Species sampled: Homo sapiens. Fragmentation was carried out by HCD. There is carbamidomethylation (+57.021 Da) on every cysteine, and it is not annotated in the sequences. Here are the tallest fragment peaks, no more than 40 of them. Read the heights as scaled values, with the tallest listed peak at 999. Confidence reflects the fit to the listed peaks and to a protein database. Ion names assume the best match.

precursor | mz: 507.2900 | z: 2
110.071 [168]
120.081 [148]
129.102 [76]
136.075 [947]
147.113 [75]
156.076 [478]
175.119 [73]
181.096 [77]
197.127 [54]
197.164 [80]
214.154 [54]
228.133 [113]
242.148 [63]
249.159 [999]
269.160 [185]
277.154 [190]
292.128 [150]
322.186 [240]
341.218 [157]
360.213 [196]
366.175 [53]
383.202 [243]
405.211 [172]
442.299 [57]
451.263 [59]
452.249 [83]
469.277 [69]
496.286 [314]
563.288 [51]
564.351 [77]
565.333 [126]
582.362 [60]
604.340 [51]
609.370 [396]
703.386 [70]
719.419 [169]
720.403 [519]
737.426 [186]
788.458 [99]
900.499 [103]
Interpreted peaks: [(156.08, "y1"), (269.16, "y2"), (383.20, "y3"), (496.29, "y4"), (609.37, "y5"), (737.43, "y6"), (900.50, "y7"), (277.15, "b2"), (405.21, "b3"), (366.18, "y3-NH3"), (720.40, "y6-NH3"), (249.16, "a2"), (214.15, "QL-CO internal"), (228.13, "LN internal"), (242.15, "QL internal"), (292.13, "YQ internal"), (341.22, "LLN internal"), (469.28, "QLLN internal"), (110.07, "imm(H)"), (136.08, "imm(Y)")]
Sequence: LYQLLNLH
Probability correct: 99%
Next best: -
Chemical formula: C48H76N12O12
Calculated mass: 1012.5706 Da
Backbone bonds with an ion: 7 of 7
Protein's organism: Homo sapiens
Precursor neutral mass: 1012.565 Da